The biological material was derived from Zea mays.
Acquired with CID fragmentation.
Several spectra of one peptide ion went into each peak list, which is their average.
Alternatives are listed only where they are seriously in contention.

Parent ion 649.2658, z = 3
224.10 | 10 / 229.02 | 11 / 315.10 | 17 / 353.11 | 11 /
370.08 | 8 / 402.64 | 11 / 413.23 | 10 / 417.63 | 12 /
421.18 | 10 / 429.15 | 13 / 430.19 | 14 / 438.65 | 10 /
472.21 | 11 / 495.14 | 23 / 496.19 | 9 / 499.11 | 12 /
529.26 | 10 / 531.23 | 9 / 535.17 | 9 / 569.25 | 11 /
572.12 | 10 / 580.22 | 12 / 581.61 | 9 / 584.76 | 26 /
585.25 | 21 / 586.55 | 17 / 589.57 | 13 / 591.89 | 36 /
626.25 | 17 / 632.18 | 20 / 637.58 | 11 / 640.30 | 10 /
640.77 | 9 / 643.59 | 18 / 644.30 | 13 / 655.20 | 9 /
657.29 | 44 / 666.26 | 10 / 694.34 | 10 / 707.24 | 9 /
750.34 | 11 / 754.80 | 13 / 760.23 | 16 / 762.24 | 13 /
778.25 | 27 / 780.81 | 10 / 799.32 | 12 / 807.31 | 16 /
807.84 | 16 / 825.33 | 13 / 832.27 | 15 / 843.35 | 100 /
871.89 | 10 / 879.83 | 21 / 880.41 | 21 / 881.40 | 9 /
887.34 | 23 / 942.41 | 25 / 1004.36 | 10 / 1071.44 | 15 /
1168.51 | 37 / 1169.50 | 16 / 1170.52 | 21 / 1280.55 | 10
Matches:
* ATC(cam)SDDQPEVGEEDTHR (very strong, 99%)
PTMs: carbamidomethylation on C3
Calculated mass: 1944.7756 Da
Explained intensity: 47%
Bond coverage: 9 of 16
Residues whose order the peaks leave open: A1-T2, S4-D5, D6-Q7, G11-E12, E13-D14, T15-R17
Ion assignments:
- 843.35: y7
- 657.29: y5
- 1168.51: y10
- 591.89: y15+++
- 778.25: b7
- 584.76: y10++
- 942.41: y8
- 887.34: y15++
- 632.18: b6-H2O
- 643.59: p-NH3+++
- 315.10: b3-H2O
- 760.23: b7-H2O
- 807.31: y14++
- 1169.50: y10 iso1
- 1071.44: y9
- 825.33: y7-H2O
- 754.80: y13-H2O++
- 413.23: y3
- 1004.36: b9
- 535.17: b5